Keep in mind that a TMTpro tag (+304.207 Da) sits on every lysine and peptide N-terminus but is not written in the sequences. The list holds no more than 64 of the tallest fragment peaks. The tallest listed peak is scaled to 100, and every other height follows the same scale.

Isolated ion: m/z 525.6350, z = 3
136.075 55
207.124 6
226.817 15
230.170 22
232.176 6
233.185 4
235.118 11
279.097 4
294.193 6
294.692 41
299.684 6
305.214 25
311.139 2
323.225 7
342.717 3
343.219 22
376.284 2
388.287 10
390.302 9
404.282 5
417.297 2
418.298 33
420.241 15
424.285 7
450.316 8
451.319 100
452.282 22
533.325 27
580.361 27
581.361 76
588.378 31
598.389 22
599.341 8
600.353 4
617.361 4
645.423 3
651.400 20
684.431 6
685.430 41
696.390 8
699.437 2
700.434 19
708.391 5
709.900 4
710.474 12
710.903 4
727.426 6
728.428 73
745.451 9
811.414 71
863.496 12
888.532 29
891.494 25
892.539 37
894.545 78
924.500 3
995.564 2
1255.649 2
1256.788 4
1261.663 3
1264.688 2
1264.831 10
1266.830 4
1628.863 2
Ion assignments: 136.075: Y immonium, 305.214: cleaved tag, 420.241: b1, 451.319: y1, 533.325: b2, 580.361: y2, 651.400: y3, 696.390: b3, 811.414: b4, 924.500: b5
Best candidate: DIYDIAEK (confidence 0.99)
Modifications: only the fixed ones | Formula: C59[13C]14H117N11[15N]4O22 | Bonds covered: 7 of 7 | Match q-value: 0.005 | Measured neutral mass: 1573.883 Da | Residues the ladder does not order: none

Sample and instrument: Peptides were generated by digestion with trypsin. Analysis was carried out on Orbitrap Fusion Lumos.